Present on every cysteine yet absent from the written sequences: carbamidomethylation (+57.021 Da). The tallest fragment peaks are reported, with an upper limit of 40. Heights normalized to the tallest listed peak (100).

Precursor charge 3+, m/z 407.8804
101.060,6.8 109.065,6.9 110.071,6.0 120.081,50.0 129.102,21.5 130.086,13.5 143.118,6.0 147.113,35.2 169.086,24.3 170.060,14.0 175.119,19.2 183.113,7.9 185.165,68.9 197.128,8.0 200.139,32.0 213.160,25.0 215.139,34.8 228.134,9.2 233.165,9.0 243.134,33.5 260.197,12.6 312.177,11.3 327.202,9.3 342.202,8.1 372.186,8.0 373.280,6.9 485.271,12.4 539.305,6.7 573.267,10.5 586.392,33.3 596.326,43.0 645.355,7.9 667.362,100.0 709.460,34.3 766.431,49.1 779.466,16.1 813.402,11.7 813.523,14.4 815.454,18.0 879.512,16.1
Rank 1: KDQIFQEWK, probability 0.90
Modified residues: none
Elemental formula: C57H84N14O16
Precursor mass error: +0.3 ppm
Share of listed intensity explained: 18%
Bond coverage: 3 of 8
Measured neutral mass: 1220.619 Da
Order taken from the database: K1-Q3, F5-W8
Peaks accounted for:
- 120.081: imm(F)
- 129.102: y_1-H2O
- 130.086: y_1-NH3
- 147.113: y_1
- 372.186: b_3
- 485.271: b_4
- 573.267: y_4-NH3

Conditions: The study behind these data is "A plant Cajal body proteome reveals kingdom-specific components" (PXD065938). Species of origin: Nicotiana benthamiana. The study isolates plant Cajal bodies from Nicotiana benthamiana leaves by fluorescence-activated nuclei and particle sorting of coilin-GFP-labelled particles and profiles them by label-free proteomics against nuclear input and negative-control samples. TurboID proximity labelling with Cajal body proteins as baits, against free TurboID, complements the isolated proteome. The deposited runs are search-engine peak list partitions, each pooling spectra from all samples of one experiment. Cleavage enzyme: trypsin. Where isotope peaks gave a fragment's charge, it was converted to its singly charged m/z.